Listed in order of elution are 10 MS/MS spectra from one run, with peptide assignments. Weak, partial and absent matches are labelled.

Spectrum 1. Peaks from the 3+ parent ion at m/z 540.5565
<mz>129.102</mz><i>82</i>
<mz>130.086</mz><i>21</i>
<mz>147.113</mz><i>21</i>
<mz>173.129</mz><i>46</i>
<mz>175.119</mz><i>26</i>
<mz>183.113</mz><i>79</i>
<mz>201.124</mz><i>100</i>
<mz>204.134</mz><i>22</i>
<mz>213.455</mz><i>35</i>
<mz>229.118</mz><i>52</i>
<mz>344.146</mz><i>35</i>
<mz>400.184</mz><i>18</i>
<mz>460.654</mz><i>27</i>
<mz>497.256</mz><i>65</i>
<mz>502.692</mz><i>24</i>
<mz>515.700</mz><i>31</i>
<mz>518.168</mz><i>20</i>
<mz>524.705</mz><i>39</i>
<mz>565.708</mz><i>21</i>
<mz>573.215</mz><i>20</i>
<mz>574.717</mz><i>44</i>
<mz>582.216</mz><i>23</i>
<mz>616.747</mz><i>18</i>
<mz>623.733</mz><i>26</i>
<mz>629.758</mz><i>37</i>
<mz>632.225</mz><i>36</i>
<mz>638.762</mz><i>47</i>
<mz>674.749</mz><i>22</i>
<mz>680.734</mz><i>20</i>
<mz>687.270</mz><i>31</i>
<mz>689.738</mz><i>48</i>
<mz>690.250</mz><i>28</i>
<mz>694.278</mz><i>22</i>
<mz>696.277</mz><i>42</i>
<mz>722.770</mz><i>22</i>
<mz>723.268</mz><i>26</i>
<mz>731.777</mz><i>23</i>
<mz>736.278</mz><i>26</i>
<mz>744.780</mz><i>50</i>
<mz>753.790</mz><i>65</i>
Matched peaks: 147.113 -> y1 +K; 204.134 -> y2 +G; 524.705 -> y10(2+); 582.216 -> y11(2+) +D; 638.762 -> y12(2+) +L; 696.277 -> y13(2+) +D; 753.790 -> y14(2+) +D; 229.118 -> b2 +LD; 344.146 -> b3 +D; 129.102 -> y1-H2O; 130.086 -> y1-NH3; 515.700 -> y10-H2O(2+); 573.215 -> y11-H2O(2+); 629.758 -> y12-H2O(2+); 687.270 -> y13-H2O(2+); 744.780 -> y14-H2O(2+); 201.124 -> a2
Putative IDs:
1. LDDLDTSKGEC(+57.02)SGGK plus a calcium ion in place of two protons (+37.947 Da), site not determined: 90%

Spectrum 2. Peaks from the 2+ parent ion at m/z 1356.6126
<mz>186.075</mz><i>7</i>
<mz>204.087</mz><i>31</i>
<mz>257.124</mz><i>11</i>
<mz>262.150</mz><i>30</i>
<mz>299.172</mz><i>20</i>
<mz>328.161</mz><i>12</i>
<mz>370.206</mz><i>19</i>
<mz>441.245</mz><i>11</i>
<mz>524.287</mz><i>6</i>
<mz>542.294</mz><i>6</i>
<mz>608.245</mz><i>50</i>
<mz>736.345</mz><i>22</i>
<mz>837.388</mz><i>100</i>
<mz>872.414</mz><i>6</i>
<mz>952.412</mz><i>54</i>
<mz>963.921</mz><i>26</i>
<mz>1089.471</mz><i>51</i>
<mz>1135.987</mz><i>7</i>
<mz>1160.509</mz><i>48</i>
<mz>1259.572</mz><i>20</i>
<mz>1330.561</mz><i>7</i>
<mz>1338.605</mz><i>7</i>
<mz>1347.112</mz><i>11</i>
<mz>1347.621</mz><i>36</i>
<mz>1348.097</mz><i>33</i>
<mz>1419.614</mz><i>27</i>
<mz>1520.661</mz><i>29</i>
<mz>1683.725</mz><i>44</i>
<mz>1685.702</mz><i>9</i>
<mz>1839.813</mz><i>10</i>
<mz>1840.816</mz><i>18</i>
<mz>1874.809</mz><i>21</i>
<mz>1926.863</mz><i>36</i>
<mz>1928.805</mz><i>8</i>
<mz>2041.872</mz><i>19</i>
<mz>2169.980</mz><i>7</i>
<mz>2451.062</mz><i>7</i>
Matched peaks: 262.150 -> y2 +SR; 608.245 -> y5 +GC(+57.02)E; 736.345 -> y6 +K; 837.388 -> y7 +T; 952.412 -> y8 +D; 1089.471 -> y9 +H; 1160.509 -> y10 +A; 1259.572 -> y11 +V; 1419.614 -> y12 +C(+57.02); 1520.661 -> y13 +T; 1683.725 -> y14 +Y; 1839.813 -> y16 +GV; 1926.863 -> y17 +S; 963.921 -> y17(2+); 2041.872 -> y18 +D; 1135.987 -> y20(2+) +TQ; 299.172 -> b3 +IAN; 370.206 -> b4 +A; 441.245 -> b5 +A; 542.294 -> b6 +T; 872.414 -> b9 +QDS; 1874.809 -> b18; 524.287 -> b6-H2O; 1347.112 -> p-H2O(2+); 1347.621 -> p-NH3(2+); 257.124 -> int(ANA); 328.161 -> int(ANAA); 1840.816 -> y16 M+1
Putative IDs:
1. IANAATQDSGVYTC(+57.02)VAHDTKGC(+57.02)ESR picked at isotope +1: 99%
Mods: carbamidomethylation on C14 and carbamidomethylation on C22; Formula: C109H175N35O42S2; Matched intensity: 87%

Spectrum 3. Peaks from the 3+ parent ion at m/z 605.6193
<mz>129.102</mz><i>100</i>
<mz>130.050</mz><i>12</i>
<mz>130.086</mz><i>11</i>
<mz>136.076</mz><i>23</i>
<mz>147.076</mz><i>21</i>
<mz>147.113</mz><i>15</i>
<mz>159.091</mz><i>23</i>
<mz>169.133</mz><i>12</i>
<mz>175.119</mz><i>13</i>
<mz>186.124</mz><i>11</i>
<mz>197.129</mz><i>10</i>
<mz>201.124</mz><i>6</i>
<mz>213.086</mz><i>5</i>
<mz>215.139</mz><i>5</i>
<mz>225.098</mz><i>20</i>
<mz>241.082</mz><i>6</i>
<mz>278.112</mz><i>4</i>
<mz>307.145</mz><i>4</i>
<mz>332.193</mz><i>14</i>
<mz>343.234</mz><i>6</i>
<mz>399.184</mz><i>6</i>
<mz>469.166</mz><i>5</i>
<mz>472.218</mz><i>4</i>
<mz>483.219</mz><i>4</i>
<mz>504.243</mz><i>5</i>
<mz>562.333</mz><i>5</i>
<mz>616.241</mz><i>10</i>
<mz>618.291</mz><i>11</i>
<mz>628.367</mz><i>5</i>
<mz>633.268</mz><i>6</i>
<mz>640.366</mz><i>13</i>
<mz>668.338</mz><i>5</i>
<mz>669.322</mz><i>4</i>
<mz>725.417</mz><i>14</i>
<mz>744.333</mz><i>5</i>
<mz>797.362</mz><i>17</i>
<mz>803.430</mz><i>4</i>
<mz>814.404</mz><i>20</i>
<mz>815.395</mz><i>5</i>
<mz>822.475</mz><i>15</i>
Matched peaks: 147.076 -> y1 +Q; 332.193 -> y3 +GK; 504.243 -> y5 +GN(+0.98); 618.291 -> y6 +N; 814.404 -> y8 +PV; 225.098 -> b2 +HS; 469.166 -> b4 +DE; 616.241 -> b5 +F; 744.333 -> b6 +K; 130.050 -> y1-NH3; 797.362 -> b7-H2O; 399.184 -> b7-H2O(2+); 483.219 -> int(PVNGN(+0.98)); 159.091 -> W immonium
Putative IDs:
1. HSDEFKAWPVNGN(+0.98)GKQ: 95%
Mods: deamidation on N13; Formula: C80H115N23O26; Matched intensity: 36%

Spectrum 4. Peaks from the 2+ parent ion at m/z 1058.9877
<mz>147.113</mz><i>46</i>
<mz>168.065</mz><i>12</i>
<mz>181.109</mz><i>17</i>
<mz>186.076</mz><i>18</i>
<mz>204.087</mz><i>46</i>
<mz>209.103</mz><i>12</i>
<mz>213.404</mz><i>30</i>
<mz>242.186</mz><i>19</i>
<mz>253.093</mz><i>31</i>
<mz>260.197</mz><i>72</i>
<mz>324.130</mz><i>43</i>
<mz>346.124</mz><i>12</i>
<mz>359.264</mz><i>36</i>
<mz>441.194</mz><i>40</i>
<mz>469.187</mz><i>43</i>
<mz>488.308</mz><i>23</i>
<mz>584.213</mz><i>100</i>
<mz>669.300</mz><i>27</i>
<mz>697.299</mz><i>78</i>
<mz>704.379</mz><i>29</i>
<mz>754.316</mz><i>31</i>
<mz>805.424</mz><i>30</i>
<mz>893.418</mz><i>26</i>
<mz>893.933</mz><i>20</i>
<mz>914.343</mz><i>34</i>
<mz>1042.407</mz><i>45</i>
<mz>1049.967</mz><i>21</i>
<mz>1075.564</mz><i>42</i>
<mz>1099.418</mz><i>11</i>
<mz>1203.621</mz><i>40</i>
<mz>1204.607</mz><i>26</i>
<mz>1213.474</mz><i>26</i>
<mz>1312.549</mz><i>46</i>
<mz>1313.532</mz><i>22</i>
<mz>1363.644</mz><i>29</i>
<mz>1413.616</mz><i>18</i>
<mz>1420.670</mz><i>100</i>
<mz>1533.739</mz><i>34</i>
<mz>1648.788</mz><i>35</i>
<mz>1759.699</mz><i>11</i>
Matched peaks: 147.113 -> y1 +K; 260.197 -> y2 +L; 704.379 -> y6; 805.424 -> y7 +T; 1099.418 -> b10; 1213.474 -> b12 +GG; 1312.549 -> b13 +V; 242.186 -> y2-H2O; 1049.967 -> p-H2O(2+)
Putative IDs:
1. STSEAMEDFTGGVTETVDLK: 60%

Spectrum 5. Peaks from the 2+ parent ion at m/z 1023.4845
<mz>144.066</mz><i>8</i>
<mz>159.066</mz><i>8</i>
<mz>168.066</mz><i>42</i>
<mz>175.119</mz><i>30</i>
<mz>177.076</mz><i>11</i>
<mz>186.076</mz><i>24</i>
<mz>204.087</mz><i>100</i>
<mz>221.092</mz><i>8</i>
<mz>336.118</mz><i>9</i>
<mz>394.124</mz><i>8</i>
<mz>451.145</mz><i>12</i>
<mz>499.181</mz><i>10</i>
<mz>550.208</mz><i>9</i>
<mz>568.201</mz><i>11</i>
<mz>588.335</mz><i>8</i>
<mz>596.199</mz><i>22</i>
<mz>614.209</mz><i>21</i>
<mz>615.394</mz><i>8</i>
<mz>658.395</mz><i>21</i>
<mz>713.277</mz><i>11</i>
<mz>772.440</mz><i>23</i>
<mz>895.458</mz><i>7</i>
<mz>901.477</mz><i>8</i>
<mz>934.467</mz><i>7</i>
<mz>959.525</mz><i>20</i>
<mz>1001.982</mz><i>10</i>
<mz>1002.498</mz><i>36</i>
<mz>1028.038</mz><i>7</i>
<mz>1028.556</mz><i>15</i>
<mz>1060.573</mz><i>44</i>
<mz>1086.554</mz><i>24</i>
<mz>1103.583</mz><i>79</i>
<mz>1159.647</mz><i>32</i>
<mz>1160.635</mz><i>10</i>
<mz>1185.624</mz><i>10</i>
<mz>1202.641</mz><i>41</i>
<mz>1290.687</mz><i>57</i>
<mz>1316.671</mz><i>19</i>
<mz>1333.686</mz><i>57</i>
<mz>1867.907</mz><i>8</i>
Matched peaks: 175.119 -> y1 +R; 658.395 -> y5; 772.440 -> y6 +N; 901.477 -> y7 +E; 1103.583 -> y9 +TT; 1202.641 -> y10 +V; 1333.686 -> y11 +M; 221.092 -> b2 +YG; 499.181 -> b4 +YD; 614.209 -> b5 +D; 713.277 -> b6 +V; 1086.554 -> y9-NH3; 1185.624 -> y10-NH3; 1316.671 -> y11-NH3; 596.199 -> b5-H2O; 336.118 -> int(GYD); 394.124 -> int(YDD); 451.145 -> int(GYDD)
Putative IDs:
1. YGYDDVMVTTENPSK(+43.01)KR: 45%
2. YGYDDVMVTTENPSKK(+43.01)R: 40%
Same sequence; the site is what is uncertain.

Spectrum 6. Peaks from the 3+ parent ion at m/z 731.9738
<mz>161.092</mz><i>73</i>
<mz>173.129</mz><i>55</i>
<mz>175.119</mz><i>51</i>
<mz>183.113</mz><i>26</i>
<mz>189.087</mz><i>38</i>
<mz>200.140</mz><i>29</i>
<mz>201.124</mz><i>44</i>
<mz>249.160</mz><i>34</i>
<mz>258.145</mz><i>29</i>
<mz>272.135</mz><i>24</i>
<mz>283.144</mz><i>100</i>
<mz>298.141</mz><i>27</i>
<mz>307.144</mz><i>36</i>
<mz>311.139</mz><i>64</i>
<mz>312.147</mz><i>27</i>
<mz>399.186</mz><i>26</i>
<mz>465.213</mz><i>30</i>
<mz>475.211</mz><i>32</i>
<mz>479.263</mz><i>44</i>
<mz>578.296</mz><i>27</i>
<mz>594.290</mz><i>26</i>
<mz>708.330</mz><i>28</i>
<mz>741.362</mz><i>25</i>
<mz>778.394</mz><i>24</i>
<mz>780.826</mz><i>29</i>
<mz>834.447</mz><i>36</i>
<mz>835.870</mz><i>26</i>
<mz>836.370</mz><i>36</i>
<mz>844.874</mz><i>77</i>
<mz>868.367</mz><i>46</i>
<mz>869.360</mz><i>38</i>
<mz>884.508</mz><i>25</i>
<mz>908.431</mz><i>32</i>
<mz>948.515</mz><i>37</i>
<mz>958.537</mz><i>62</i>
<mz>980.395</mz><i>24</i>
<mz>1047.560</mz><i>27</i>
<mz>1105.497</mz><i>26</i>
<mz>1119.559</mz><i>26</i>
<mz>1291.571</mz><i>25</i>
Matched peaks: 307.144 -> y2 +C(+57.02)K; 465.213 -> y4 +GT; 578.296 -> y5 +I; 741.362 -> y6 +Y; 1291.571 -> y11; 844.874 -> y14(2+) +PNW; 189.087 -> b2 +TS; 835.870 -> y14-H2O(2+); 836.370 -> y14-NH3(2+); 161.092 -> a2
Putative IDs:
1. TSSDDPNWALDNVYIGTC(+57.02)K, carrying a calcium ion in place of two protons (+37.947 Da) at an undetermined site: 40%

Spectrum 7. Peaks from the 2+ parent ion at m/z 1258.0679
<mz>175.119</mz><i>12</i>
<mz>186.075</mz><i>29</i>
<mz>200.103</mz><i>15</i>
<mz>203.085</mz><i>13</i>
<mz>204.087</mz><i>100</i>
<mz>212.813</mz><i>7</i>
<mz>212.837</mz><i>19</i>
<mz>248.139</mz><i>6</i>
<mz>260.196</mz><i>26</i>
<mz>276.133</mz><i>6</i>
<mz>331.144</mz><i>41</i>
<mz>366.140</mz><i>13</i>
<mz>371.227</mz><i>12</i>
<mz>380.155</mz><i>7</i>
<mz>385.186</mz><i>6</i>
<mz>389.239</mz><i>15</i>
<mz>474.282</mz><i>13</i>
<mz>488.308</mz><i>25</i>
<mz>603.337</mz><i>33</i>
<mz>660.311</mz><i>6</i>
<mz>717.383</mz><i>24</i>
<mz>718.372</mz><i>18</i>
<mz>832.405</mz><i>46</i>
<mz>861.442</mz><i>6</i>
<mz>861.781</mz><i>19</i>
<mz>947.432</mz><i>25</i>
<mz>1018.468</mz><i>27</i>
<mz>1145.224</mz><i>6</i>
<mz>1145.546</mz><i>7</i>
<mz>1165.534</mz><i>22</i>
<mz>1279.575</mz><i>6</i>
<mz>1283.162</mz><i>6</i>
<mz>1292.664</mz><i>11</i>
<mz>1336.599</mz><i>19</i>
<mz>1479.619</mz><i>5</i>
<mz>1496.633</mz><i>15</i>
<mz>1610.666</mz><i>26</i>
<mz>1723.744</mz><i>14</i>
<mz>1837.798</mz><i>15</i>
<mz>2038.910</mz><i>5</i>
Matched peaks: 260.196 -> y2 +LK; 389.239 -> y3 +E; 488.308 -> y4 +V; 603.337 -> y5 +D; 717.383 -> y6 +N; 832.405 -> y7 +N(+0.98); 947.432 -> y8 +D; 1018.468 -> y9 +A; 1165.534 -> y10 +F; 1279.575 -> y11 +N; 1336.599 -> y12 +G; 1496.633 -> y13 +C(+57.02); 1610.666 -> y14 +N; 1723.744 -> y15 +L; 1837.798 -> y16 +N; 203.085 -> b2 +MA; 331.144 -> b3 +Q; 371.227 -> y3-H2O; 1479.619 -> y13-NH3; 660.311 -> b6-H2O; 200.103 -> int(AQ); 248.139 -> int(QF-CO); 276.133 -> int(QF)
Putative IDs:
1. MAQFSLNLNC(+57.02)GNFADN(+0.98)NDVELK: 55%
2. MAQFSLNLNC(+57.02)GNFADNN(+0.98)DVELK: 45%
Same sequence; the site is what is uncertain.

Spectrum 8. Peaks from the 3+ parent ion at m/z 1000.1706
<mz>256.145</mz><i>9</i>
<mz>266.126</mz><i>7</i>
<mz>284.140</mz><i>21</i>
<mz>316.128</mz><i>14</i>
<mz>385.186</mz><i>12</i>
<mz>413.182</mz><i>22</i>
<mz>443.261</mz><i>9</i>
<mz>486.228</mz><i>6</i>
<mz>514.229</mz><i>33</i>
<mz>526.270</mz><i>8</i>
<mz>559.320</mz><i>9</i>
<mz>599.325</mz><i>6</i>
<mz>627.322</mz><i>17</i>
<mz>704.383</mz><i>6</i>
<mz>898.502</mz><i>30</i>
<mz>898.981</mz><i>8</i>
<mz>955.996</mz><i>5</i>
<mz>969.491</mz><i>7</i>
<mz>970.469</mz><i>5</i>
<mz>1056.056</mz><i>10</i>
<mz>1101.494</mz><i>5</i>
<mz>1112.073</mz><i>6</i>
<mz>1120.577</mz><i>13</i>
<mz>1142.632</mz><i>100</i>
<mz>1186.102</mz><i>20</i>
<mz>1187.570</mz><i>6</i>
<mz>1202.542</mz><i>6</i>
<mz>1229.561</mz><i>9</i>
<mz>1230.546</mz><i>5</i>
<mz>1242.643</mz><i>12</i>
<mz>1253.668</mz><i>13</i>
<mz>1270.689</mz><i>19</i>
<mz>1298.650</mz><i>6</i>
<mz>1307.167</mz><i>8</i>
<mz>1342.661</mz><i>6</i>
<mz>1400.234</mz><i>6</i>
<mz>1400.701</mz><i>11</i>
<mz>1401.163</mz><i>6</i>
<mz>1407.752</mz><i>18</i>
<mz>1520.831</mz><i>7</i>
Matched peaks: 559.320 -> y5; 898.502 -> y8 +PNK; 1142.632 -> y10 +PF; 1270.689 -> y11 +Q; 1407.752 -> y12 +H; 704.383 -> y12(2+); 1520.831 -> y13 +L; 955.996 -> y16(2+) +DFQ; 1056.056 -> y18(2+) +SL; 1120.577 -> y19(2+) +E; 1186.102 -> y20(2+) +M; 1242.643 -> y21(2+) +I; 1307.167 -> y22(2+) +E; 385.186 -> b3 +TPW; 514.229 -> b4 +E; 1202.542 -> b10; 1253.668 -> y11-NH3; 1112.073 -> y19-NH3(2+); 1298.650 -> y22-NH3(2+); 256.145 -> int(PW-CO); 266.126 -> int(HQ); 284.140 -> int(PW); 316.128 -> int(WE); 413.182 -> int(PWE); 526.270 -> int(PWEI)
Putative IDs:
1. TPWEIMESLDFQLHQPFPNKGVLDR picked at isotope +1: 99%
Mods: none; Formula: C137H205N35O39S; Matched intensity: 79%

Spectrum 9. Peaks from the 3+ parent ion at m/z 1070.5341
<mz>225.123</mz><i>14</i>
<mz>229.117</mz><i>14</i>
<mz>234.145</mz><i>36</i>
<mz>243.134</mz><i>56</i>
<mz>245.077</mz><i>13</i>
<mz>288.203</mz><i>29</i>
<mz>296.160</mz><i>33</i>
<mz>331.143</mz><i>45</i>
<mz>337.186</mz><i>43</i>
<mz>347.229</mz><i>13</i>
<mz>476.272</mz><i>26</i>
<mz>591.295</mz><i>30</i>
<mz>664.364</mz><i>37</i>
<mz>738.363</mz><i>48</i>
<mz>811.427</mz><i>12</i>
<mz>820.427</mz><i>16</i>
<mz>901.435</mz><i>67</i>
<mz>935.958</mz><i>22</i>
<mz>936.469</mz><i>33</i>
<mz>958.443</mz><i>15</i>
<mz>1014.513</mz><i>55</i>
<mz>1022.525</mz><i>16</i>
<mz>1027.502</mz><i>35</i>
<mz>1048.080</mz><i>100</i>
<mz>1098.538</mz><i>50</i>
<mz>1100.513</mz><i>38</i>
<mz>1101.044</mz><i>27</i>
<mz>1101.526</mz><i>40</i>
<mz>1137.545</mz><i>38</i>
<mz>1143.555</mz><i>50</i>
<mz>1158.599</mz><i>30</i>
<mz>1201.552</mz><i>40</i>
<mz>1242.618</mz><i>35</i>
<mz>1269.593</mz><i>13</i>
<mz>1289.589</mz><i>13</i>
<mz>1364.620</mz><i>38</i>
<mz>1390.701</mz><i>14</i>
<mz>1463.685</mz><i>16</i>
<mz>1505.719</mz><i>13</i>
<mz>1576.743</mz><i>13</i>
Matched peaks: 288.203 -> y2 +LR; 820.427 -> y7; 1022.525 -> y9 +TT; 1137.545 -> y10 +D; 935.958 -> b16(2+); 1027.502 -> b18-NH3(2+)
Putative IDs:
1. KDLNEELEALKTELEDSLDTTAAFQDLR picked at isotope +2: 45%
2. KDLN(+0.98)EELEALKTELEDSLDTTAAFQDLR picked at isotope +1: 15%
The 1 Da shift has two readings: isotope or deamidation.

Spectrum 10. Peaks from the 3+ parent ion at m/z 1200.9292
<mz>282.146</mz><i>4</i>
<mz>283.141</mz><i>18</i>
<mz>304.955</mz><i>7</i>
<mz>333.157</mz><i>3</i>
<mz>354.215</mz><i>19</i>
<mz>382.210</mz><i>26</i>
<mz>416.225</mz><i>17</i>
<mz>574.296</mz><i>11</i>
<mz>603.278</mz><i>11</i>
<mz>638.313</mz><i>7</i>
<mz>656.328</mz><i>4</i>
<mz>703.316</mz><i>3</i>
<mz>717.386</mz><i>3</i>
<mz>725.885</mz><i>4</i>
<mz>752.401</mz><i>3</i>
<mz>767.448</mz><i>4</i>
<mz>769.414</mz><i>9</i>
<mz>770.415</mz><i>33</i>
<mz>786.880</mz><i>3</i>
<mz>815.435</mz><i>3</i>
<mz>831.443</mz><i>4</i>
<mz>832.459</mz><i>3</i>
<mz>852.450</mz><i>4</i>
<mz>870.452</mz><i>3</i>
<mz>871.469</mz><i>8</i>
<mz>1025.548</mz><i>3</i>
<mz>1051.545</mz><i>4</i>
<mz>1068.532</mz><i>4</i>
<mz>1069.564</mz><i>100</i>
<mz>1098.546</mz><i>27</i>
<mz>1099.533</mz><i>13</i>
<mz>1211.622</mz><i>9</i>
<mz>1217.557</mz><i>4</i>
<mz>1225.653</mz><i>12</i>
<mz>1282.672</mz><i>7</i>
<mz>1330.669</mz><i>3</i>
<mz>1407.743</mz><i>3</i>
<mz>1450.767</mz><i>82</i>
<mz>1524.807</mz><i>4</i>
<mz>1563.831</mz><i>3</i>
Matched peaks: 416.225 -> y4; 574.296 -> y6 +GT; 770.415 -> y8 +PV; 871.469 -> y9 +T; 1069.564 -> y11 +PT; 1225.653 -> y13 +GV; 1450.767 -> y15 +PQ; 725.885 -> y15(2+); 1563.831 -> y16 +I; 656.328 -> b7; 769.414 -> b8 +L; 870.452 -> b9 +T; 1217.557 -> b12 +SEM; 1330.669 -> b13 +I; 752.401 -> y8-H2O; 1051.545 -> y11-H2O; 717.386 -> y15-NH3(2+); 638.313 -> b7-H2O; 852.450 -> b9-H2O; 1068.532 -> b11-H2O; 283.141 -> int(PQG); 333.157 -> int(FGQ); 382.210 -> int(PQGV)
Putative IDs:
1. AGPTDTLLTSEMIN(+0.98)QMFGQIPQGVPTTPVGTPSGR picked at isotope +1: 35%
2. AGPTDTLLTSEMINQMFGQ(+0.98)IPQGVPTTPVGTPSGR picked at isotope +1: 30%
3. AGPTDTLLTSEMINQMFGQIPQGVPTTPVGTPSGR picked at isotope +2: 20%
4. AGPTDTLLTSEMINQ(+0.98)MFGQIPQGVPTTPVGTPSGR picked at isotope +1: 10%
The 1 Da shift has two readings: isotope or deamidation.

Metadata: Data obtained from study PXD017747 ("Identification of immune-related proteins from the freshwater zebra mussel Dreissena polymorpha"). Organism(s): Dreissena polymorpha. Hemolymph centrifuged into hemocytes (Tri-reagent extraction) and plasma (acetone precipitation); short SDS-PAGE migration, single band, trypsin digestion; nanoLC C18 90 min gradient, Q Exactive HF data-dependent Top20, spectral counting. Proteins were digested with trypsin. Instrument: Q Exactive HF.